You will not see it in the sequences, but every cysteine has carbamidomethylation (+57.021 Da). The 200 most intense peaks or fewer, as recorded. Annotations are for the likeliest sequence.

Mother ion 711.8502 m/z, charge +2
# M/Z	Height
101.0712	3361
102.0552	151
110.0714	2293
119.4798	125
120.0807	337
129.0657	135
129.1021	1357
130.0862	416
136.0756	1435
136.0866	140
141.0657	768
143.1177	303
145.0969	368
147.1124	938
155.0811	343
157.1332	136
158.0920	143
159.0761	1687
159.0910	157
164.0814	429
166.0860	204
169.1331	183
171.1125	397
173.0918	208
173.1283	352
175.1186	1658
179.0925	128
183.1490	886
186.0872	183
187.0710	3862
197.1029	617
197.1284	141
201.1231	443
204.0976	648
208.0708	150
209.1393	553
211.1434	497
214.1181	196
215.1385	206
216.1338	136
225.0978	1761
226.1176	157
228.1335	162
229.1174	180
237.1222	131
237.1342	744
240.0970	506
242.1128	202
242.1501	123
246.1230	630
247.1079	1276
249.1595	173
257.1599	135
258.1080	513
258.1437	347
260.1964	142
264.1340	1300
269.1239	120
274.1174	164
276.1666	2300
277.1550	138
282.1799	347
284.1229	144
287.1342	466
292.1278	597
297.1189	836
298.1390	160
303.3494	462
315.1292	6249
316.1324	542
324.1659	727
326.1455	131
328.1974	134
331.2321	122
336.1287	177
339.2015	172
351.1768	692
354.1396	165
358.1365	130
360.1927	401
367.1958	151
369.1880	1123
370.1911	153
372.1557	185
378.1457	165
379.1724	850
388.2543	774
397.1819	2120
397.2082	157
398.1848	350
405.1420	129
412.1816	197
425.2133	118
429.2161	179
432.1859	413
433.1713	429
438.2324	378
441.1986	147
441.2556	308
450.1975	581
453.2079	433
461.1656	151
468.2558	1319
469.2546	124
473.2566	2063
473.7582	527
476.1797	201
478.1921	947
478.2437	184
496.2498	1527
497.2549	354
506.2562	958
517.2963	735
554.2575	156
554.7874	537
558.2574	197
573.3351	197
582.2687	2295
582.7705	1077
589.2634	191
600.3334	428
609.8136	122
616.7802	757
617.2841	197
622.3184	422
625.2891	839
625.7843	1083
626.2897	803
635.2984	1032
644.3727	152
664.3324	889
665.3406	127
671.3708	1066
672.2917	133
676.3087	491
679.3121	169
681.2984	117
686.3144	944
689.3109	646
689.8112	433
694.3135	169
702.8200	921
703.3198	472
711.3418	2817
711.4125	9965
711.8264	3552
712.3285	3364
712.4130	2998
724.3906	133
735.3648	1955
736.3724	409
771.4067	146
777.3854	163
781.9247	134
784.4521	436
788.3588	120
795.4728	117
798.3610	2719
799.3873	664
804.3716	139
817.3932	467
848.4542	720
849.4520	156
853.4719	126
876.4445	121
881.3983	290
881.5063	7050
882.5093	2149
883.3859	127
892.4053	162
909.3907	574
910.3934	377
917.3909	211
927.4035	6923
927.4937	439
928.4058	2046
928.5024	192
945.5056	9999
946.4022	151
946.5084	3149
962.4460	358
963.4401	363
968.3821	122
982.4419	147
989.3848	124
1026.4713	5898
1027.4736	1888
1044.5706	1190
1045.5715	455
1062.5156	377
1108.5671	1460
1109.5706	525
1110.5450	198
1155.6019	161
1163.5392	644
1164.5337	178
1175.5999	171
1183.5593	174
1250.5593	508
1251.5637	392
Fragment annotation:
147.11,y1 +K
260.20,y2 +L
331.23,y3 +A
388.25,y4 +G
517.30,y5 +E
664.33,y6 +M(+15.99)
735.36,y7 +A
848.45,y8 +I
945.51,y9 +P
473.26,y9++
1108.57,y10 +Y
554.79,y10++
187.07,b2 +GE
315.13,b3 +Q
478.19,b4 +Y
129.10,y1-H2O
130.09,y1-NH3
600.33,y6-CH4SO
671.37,y7-CH4SO
784.45,y8-CH4SO
881.51,y9-CH4SO
927.49,y9-H2O
441.26,y9-CH4SO++
1044.57,y10-CH4SO
609.81,y11-H2O++
297.12,b3-H2O
461.17,b4-NH3
159.08,a2
287.13,a3
450.20,a4
240.10,int(EGA-H2O)
242.15,int(GAL)
258.11,int(EGA)
282.18,int(PIA)
405.14,int(AM(+15.99)EG)
429.22,int(PIAM(+15.99))
558.26,int(PIAM(+15.99)E)
101.07,Q immonium
102.06,E immonium
136.08,Y immonium
316.13,b3 isotope
473.76,y9++ isotope
665.34,y6 isotope
736.37,y7 isotope
849.45,y8 isotope
882.51,y9-CH4SO isotope
928.50,y9-H2O isotope
946.51,y9 isotope
1045.57,y10-CH4SO isotope
1109.57,y10 isotope
ID: GEQYPIAM(+15.99)EGALK - 0.99
Modified residues: oxidation on M8
Formula: C62H99N15O21S
Matched intensity: 38%
Neutral mass: 1421.686 Da

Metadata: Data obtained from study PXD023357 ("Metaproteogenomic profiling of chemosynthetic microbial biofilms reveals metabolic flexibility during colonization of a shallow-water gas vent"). The sample: organism: microbial mat metagenome (Epsilon- and Gammaproteobacteria); material: filamentous microbial biofilm; setting: shallow-water marine gas vent, about 3 m depth; extract: total protein, Laemmli buffer and urea, in-gel trypsin digest; method: label-free nanoLC-MS/MS, C18, Q Exactive HF, data-dependent acquisition. The proteins underwent trypsin digestion.